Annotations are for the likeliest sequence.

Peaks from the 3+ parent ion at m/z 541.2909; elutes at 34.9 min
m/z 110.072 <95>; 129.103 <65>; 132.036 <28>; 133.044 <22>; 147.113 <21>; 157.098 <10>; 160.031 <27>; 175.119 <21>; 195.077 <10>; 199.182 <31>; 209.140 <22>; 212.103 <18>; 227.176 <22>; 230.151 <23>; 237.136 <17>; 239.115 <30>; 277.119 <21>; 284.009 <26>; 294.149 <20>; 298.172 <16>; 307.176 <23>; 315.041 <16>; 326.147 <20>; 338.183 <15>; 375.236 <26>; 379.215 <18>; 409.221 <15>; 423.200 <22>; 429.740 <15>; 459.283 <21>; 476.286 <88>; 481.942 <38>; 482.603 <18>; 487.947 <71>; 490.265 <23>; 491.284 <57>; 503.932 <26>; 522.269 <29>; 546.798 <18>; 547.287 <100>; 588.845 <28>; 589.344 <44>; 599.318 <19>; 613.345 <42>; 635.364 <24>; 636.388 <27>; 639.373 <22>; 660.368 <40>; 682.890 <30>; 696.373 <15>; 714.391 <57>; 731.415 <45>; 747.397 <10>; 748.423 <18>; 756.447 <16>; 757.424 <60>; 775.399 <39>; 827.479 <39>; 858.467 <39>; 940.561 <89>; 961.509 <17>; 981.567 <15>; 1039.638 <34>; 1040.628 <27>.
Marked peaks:
110.072,imm. H
133.044,a1
175.119,y1
298.172,y5-H2O^2+
307.176,y5^2+
326.147,int STH
338.183,int THV
375.236,y3
423.200,int PSTH
476.286,y4
487.947,y13^3+
522.269,int PSTHV
588.845,y10^2+
613.345,y5
639.373,y11^2+
682.890,y12^2+
696.373,y6-H2O
714.391,y6
731.415,y13^2+
827.479,y7
940.561,y8
1039.638,y9
Match: C[Carbamidomethyl]PSTHVLLTHTISR
ID confidence: confident, 99%
Mods: carbamidomethylation on C1; Theoretical neutral mass: 1620.8406 Da; Precursor mass error: +6.3 ppm; Share of listed intensity explained: 43%; Protein match: Tumor necrosis factor (TNF, P01375); Organism: Homo sapiens; Order taken from the database: I12-S13

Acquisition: Species sampled: Homo sapiens. Spectra were acquired by HCD fragmentation.